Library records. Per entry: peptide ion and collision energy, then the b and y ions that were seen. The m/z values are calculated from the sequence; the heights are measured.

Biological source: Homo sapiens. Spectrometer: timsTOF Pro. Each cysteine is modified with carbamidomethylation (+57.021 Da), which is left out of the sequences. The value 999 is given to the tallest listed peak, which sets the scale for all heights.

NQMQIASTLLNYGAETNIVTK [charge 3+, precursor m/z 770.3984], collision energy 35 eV
248.160 679 y2
347.229 775 y3
374.149 999 b3
460.313 959 y4
502.208 503 b4
548.288 807 y10++
574.356 527 y5
605.309 616 y11++
615.292 695 b5
661.851 831 y12++
675.404 663 y6
686.329 480 b6
718.393 352 y13++
773.361 687 b7
804.446 616 y7
874.409 431 b8
875.483 503 y8
932.505 911 y9
987.493 416 b9
1034.043 863 y19++
1095.568 703 y10
1209.611 823 y11

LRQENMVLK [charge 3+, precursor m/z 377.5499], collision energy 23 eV
260.197 654 y2
359.265 951 y3
398.251 571 b3
490.306 630 y4
509.279 963 y8++
527.294 392 b4
641.337 999 b5

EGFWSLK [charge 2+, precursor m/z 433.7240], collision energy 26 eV
260.197 191 y2
347.229 999 y3
533.308 646 y4
607.251 138 b5
680.377 305 y5
720.335 209 b6
737.398 270 y6

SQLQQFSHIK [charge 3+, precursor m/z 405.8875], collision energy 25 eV
216.098 451 b2
260.197 435 y2
329.182 62 b3
397.256 169 y3
457.241 356 b4
484.288 722 y4
631.356 999 y5
759.415 192 y6
819.400 102 b7
887.473 265 y7

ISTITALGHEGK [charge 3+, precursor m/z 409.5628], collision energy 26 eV
463.259 476 y9++
470.236 831 y4
527.257 812 y5
557.299 896 y11++
640.341 495 y6
711.378 794 y7
812.426 999 y8
925.510 570 y9

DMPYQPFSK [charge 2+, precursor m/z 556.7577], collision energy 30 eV
478.266 617 y4
606.325 861 y5
635.249 609 b5
769.388 999 y6
866.441 999 y7

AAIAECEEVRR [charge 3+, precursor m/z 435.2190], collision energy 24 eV
424.706 999 y6++
430.288 859 y3
489.227 289 y7++
524.746 968 y8++
581.288 710 y9++
616.806 546 y10++
688.374 851 y5

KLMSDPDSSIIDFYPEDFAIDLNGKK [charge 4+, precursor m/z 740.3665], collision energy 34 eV
336.673 739 b6++
373.227 450 b3
446.272 227 y4
460.259 289 b4
559.356 114 y5
575.286 483 b5
651.816 450 b12++
673.851 507 y12++
674.383 275 y6
725.350 303 b13++
755.383 421 y13++
787.365 161 b7
787.467 464 y7
828.917 308 y14++
858.504 241 y8
874.398 57 b8
886.430 497 y15++
942.973 999 y16++
961.430 417 b9
977.443 511 b17++
1005.573 114 y9
1074.514 587 b10
1120.600 331 y10
1302.625 114 b12
1346.695 185 y12

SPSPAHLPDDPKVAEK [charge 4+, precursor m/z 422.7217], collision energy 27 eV
272.124 789 b3
276.155 545 y2
336.208 539 y6++
347.193 618 y3
369.177 592 b4
446.261 79 y4
451.722 999 b9++
499.761 618 y9++
509.235 394 b10++
574.356 434 y5
577.273 388 b6
671.409 545 y6
690.357 638 b7
901.463 631 y8
998.515 427 y9
1111.599 460 y10

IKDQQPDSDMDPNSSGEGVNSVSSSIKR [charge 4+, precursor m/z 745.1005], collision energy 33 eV
303.214 314 y2
339.201 380 y6++
357.213 196 b3
388.735 467 y7++
413.209 436 b7++
416.298 414 y3
456.725 319 b8++
485.272 161 b4
489.272 336 y9++
503.330 266 y4
514.238 593 b9++
590.362 48 y5
613.330 663 b5
631.839 393 y12++
637.272 449 b11++
660.349 393 y13++
677.394 999 y6
685.798 275 b12++
703.865 292 y14++
742.820 301 b13++
747.381 506 y15++
776.462 262 y7
804.403 240 y16++
825.410 305 b7
852.929 885 y17++
863.495 401 y8
910.443 284 y18++
912.442 188 b8
922.884 292 b17++
951.395 380 b18++
975.963 467 y19++
977.537 275 y9
1027.469 567 b9
1033.476 227 y20++
1133.627 262 y11
1158.510 48 b10
1273.536 192 b11

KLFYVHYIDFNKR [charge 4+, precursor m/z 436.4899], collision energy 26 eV
303.214 574 y2
394.726 999 b6++
417.257 708 y3
476.258 574 b7++
546.783 858 y8++
552.318 205 b4
564.325 361 y4
590.313 559 b9++
596.317 588 y9++
651.386 163 b5
679.352 602 y5
751.383 631 y11++
788.445 553 b6
792.436 539 y6
955.500 687 y7
1092.558 149 y8